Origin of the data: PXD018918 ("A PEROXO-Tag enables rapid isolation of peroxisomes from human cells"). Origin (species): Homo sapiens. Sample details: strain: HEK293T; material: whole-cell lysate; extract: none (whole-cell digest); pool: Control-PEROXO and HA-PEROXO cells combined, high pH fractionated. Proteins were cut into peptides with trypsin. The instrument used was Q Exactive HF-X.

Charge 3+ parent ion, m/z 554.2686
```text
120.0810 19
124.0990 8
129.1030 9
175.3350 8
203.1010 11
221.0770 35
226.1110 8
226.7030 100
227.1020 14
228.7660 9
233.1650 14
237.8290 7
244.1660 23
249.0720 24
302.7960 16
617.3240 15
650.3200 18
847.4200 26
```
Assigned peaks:
mz,ion
244.1660,y2
650.3200,y12²⁺
249.0720,b2
129.1030,y1-H2O
221.0770,a2
Peptide: C[+45.9877]VLPEEDSGELAKPK
Confidence in the match: 0.60
Next best: something else (0.40)
Precursor neutral mass: 1659.784 Da